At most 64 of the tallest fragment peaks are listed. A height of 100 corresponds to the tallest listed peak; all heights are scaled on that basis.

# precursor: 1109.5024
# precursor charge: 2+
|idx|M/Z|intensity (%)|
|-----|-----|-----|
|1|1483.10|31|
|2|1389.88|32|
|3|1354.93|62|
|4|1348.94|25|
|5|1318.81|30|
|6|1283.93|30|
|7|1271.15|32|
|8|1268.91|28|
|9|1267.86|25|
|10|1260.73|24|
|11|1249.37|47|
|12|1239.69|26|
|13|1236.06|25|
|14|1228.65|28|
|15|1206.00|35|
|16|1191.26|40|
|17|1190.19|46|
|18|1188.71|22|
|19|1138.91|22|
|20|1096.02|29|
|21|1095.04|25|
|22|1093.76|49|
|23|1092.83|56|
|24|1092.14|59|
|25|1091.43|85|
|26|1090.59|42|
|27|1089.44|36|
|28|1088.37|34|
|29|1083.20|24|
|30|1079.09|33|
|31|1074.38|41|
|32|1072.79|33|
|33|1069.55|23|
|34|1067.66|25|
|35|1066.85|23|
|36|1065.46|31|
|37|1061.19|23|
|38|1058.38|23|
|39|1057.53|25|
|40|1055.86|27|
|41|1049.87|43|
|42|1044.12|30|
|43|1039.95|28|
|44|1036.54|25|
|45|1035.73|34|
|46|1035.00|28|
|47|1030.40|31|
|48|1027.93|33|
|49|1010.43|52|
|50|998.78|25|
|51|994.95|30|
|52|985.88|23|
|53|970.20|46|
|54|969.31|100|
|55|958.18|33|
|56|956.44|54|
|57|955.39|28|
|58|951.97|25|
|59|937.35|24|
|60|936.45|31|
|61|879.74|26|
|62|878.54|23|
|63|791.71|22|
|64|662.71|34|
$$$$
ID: STW[Dioxidation]ESLQSEFEAEYGLGPR
Confidence: 35%
Peak assignments: none

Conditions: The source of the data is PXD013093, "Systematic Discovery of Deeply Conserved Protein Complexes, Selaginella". Biological source: Selaginella moellendorffii. Proteins were proteolysed with trypsin. Instrument used: Orbitrap Fusion Lumos. MS2 resolution: low (0.5 m/z tolerance).